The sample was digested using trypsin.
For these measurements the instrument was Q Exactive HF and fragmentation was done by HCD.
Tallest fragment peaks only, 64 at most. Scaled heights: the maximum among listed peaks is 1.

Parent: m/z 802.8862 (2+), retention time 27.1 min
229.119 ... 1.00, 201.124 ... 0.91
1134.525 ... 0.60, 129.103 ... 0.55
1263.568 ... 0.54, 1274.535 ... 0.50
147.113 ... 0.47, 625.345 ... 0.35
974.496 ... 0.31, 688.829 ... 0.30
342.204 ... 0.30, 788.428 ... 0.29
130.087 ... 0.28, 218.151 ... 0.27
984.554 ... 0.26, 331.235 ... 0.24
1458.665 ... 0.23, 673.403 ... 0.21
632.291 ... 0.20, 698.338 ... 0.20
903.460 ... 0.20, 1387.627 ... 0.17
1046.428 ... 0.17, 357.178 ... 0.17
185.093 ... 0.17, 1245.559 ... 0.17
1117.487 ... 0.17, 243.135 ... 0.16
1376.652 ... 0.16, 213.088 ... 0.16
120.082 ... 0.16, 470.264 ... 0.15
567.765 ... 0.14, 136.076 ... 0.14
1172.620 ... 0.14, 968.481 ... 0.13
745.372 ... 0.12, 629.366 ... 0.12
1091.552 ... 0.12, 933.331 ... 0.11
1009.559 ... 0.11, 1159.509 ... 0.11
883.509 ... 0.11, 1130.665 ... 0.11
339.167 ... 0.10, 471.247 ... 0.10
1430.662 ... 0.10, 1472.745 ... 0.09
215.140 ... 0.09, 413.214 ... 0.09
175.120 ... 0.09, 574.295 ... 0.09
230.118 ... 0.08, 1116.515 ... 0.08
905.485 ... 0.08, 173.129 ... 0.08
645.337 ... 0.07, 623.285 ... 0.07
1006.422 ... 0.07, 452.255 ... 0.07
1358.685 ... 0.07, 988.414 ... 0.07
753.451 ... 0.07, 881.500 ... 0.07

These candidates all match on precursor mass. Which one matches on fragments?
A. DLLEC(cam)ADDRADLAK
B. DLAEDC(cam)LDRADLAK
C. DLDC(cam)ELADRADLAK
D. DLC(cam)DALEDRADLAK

It's A: DLLEC(cam)ADDRADLAK. Matched b and y ions: 21 for A, 13 for B, 13 for C and 13 for D.

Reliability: 99%
Ion assignments:
129.103	y1-H2O+
130.087	y1-NH3+
147.113	y1+
201.124	a2+
215.140	int LE-CO
218.151	y2+
229.119	b2+
243.135	int LE
331.235	y3+
342.204	b3+
471.247	b4+
567.765	y10++
623.285	y11-H2O++
632.291	y11++
673.403	y6+
688.829	y12++
745.372	y13++
788.428	y7+
903.460	y8+
974.496	y9+
1116.515	y10-H2O+
1134.525	y10+
1159.509	b10+
1245.559	y11-H2O+
1263.568	y11+
1274.535	b11+
1376.652	y12+
1387.627	b12+
1430.662	a13+
1458.665	b13+